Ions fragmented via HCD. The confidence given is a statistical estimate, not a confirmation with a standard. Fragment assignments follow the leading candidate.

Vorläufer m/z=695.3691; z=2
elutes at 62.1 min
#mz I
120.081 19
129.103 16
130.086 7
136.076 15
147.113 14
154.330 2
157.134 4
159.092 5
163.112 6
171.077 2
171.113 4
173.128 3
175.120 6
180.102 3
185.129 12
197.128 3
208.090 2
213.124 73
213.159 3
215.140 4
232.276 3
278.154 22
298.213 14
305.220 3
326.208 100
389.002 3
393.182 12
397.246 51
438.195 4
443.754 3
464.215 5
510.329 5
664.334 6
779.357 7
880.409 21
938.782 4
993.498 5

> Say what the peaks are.
y1+ +K 147.113, y2+ +M 278.154, y3+ +D 393.182, y4+ +A 464.215, y6+ +SL 664.334, y7+ +D 779.357, y8+ +T 880.409, y9+ +L 993.498, b2+ +(ac)-AV 213.124, b3+ +L 326.208, b4+ +A 397.246, b5+ +L 510.329, y1-H2O+ 129.103, y1-NH3+ 130.086, a2+ 185.129, a3+ 298.213, internal LT-H2O 197.128, internal VL 213.159, internal LT 215.140

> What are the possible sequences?
(ac)-AVLALTDSLADMK (prob. 0.99)